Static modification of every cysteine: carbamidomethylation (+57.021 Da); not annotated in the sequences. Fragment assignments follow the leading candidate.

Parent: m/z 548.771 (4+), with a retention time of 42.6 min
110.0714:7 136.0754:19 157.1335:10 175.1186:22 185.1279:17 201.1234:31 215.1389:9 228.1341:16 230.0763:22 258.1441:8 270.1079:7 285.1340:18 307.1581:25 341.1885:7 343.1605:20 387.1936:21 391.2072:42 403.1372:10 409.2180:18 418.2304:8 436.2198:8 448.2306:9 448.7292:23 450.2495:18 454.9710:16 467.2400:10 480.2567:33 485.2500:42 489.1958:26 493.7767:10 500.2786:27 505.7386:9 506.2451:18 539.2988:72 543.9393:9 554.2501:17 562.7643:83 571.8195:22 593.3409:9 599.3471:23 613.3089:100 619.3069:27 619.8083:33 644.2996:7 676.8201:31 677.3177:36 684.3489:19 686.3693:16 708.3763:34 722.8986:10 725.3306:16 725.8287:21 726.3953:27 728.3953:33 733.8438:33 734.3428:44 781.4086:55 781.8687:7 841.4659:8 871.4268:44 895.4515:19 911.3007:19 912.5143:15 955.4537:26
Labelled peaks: 110.0714: Imm-H | 175.1186: y1 | 201.1234: internal TV | 228.1341: internal VQ | 230.0763: internal ND | 285.1340: b2 | 307.1581: b5^2+ | 343.1605: internal IND | 391.2072: y6^2+ | 448.2306: y7^2+ | 450.2495: y3 | 467.2400: b4-18 | 485.2500: b4 | 505.7386: y8^2+ | 554.2501: y9-17^2+ | 562.7643: y9^2+ | 613.3089: b5 | 619.3069: y10^2+ | 619.8083: y10^2+ 13C | 676.8201: y11^2+ | 677.3177: y11^2+ 13C | 708.3763: b6-18 | 725.3306: y12-17^2+ | 725.8287: y12-17^2+ 13C | 726.3953: b6 | 733.8438: y12^2+ | 734.3428: y12^2+ 13C | 781.4086: y6 | 781.8687: y13-17^2+ | 895.4515: y7 | 955.4537: b8
Best candidate: HFTVQINDINDNPPHFQR
Reliability: 99%
Modifications: none | Molecular formula: C97H142N30O29 | Matched intensity: 60% | Backbone bonds with an ion: 12 of 17 | Protein: Protocadherin-18 (PCDH18, Q9HCL0) | Residues: 450-467

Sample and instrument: The origin of the sample is Homo sapiens. Digestion was done with trypsin. Ion dissociation was performed by HCD.